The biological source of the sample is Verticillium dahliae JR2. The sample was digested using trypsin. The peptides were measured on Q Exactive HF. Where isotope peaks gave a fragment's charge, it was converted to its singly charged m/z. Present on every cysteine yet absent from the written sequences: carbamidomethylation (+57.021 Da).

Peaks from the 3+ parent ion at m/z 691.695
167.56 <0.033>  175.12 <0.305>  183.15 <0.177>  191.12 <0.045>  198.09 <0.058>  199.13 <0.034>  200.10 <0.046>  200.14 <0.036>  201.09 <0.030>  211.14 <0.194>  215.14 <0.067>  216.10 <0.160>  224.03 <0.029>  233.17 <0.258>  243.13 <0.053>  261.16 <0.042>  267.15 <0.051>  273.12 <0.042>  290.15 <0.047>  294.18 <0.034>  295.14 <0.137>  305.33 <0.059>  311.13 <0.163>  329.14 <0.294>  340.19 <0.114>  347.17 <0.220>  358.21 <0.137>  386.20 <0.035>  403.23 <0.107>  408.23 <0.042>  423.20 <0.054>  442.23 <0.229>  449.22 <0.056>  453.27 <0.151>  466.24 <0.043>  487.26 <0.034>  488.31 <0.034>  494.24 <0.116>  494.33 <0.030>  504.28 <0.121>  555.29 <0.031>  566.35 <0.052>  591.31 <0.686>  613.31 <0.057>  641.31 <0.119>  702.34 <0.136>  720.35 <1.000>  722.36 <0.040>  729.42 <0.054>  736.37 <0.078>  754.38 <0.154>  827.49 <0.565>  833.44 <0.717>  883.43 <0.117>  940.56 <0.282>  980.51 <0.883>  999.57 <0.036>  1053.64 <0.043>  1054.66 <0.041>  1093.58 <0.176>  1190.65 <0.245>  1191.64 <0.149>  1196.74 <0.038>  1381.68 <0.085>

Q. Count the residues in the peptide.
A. Residue count: 17.

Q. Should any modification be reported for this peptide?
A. No, none.

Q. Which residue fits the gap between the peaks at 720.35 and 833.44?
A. The gap is 113.09, which matches leucine or isoleucine (L/I), residue mass 113.08.

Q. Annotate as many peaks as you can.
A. y1 at 175.12, y2 at 290.15, y3 at 403.23, y4 at 504.28, y5 at 591.31, y6 at 720.35, y7 at 833.44, y10 at 1190.65, b3 at 347.17, b4 at 494.24, b5 at 641.31, b6 at 754.38, b7 at 883.43, b9 at 1093.58, y2-NH3 at 273.12, y3-NH3 at 386.20, y6-H2O at 702.34, a2 at 191.12, a4 at 466.24, a5 at 613.31, int. PL-CO at 183.15, int. AQ at 200.10, int. PL at 211.14, int. TL at 215.14, int. FI-CO at 233.17, int. IE at 243.13, int. FI at 261.16, int. FF-CO at 267.15, int. FF at 295.14, int. IEP at 340.19, int. PLF at 358.21, int. FFI at 408.23, int. QFF at 423.20, int. IEPL at 453.27

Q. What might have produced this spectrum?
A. FAQFFIEPLFLESTLDR
Match probability: 99%
Alternatives: none

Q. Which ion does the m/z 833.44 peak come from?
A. m/z 833.44 = y7; the last 7 residues (LESTLDR), charge 1+.

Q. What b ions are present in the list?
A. b3, b4, b5, b6, b7 and b9.

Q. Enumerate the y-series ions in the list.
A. y1, y2, y3, y4, y5, y6, y7 and y10.

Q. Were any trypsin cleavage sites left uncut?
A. No.